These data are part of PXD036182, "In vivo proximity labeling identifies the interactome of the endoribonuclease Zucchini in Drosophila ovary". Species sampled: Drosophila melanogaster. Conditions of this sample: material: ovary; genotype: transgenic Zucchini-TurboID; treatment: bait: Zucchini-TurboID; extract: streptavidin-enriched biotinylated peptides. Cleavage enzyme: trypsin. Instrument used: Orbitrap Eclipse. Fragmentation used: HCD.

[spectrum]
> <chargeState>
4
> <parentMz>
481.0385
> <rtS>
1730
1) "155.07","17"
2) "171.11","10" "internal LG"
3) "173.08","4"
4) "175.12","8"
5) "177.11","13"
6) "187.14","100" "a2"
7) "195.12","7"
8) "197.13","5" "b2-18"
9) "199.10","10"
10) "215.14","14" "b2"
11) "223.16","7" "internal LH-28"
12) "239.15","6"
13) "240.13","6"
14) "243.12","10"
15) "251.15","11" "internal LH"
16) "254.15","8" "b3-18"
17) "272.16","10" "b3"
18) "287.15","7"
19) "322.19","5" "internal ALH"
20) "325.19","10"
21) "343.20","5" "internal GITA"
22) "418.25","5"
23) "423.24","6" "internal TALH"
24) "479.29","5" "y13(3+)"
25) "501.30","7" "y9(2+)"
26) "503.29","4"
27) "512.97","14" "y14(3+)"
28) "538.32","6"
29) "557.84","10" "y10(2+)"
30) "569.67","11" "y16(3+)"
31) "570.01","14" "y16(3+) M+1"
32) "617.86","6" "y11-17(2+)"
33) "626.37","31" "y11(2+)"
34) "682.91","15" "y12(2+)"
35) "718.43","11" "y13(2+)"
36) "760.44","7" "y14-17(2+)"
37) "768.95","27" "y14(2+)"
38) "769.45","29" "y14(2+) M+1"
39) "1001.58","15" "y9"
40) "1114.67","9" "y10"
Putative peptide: TLGITALHIK[+57.0215]LRATGGNK, 30%; or another sequence or form, 70%
Measured neutral mass: 1920.125 Da